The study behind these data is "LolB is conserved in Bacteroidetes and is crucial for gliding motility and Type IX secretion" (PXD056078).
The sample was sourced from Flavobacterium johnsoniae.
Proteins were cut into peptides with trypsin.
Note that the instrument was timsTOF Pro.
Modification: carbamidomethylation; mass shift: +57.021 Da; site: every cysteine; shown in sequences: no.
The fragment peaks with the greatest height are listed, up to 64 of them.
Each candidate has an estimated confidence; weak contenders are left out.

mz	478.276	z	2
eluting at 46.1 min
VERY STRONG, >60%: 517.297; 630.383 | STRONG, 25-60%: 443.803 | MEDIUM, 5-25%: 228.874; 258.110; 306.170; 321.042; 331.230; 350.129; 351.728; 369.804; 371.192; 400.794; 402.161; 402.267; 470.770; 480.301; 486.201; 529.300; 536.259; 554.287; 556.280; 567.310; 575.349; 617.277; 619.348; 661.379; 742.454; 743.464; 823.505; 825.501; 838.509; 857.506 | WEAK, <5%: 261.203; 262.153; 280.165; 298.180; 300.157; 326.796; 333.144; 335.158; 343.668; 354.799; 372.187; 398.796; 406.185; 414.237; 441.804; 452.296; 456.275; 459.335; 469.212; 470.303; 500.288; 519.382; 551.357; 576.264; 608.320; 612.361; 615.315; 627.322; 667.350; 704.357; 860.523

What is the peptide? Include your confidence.
(-17.03)-QTILDAALK (confident)

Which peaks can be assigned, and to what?
331.230 y3
402.267 y4
517.297 y5
630.383 y6
743.464 y7
554.287 b5
612.361 y6-H2O
298.180 a3
258.110 internal DAA
300.157 internal LDA
371.192 internal LDAA

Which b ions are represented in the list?
b5.

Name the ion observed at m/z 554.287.
m/z 554.287 is due to b5, that is, the first 5 residues (QTILD), charge 1+.